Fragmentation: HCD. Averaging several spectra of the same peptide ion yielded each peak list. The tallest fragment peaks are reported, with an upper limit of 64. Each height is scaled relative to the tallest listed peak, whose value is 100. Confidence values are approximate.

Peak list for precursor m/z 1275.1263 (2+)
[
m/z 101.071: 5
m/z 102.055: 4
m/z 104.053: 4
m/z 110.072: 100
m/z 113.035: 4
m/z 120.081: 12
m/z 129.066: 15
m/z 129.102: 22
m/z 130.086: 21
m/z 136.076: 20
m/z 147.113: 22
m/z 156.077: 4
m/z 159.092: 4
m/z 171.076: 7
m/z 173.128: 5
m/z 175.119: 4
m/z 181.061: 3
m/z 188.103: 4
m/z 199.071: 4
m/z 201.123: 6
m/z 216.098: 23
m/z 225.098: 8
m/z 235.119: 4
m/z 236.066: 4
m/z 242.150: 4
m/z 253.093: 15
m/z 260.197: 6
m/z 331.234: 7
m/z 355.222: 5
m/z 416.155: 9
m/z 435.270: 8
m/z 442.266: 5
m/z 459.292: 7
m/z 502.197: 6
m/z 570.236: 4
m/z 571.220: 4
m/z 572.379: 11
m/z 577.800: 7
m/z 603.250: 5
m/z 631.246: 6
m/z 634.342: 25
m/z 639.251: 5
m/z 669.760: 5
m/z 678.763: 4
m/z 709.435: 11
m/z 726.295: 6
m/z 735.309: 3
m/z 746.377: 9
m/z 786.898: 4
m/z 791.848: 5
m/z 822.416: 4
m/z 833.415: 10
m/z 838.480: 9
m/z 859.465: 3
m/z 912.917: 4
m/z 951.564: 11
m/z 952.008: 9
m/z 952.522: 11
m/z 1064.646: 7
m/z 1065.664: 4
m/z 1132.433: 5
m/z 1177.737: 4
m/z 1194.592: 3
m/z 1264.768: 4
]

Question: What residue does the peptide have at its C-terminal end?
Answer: It is lysine (K).

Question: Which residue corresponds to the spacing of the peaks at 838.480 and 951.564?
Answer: The gap equals 113.084 and corresponds to leucine or isoleucine (L/I), which has a residue mass of 113.084.

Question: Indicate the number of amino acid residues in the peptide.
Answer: Length: 22 residues.

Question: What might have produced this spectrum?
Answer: TNYDHPSAM(+15.99)DHSLLLEHLQALK - 85%; TNYDHPSAMDH(+15.99)SLLLEHLQALK - 15%
These differ only in where the modification sits.

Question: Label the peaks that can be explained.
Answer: 110.072 -> immonium H; 216.098 -> b2; 147.113 -> y1; 129.102 -> y1-H2O; 130.086 -> y1-NH3; 136.076 -> immonium Y; 253.093 -> DH internal; 709.435 -> y6; 572.379 -> y5; 951.564 -> y8; 838.480 -> y7; 416.155 -> YDH internal; 225.098 -> HS internal; 459.292 -> y4; 1064.646 -> y9; 331.234 -> y3; 260.197 -> y2; 631.246 -> b5; 201.123 -> SL internal; 173.128 -> SL-CO internal; 101.071 -> immonium Q; 603.250 -> a5; 442.266 -> y4-NH3; 199.071 -> b2-NH3; 1264.768 -> y11; 235.119 -> HP internal; 1065.664 -> y9 iso1; 102.055 -> immonium E; 1177.737 -> y10; 188.103 -> a2; 242.150 -> LQ internal; 104.053 -> immonium M

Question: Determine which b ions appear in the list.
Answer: b2 and b5.

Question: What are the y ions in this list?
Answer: y1, y2, y3, y4, y5, y6, y7, y8, y9, y10 and y11.

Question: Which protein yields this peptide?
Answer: Uridine kinase (udk, P0A8F4), residues 64 to 85.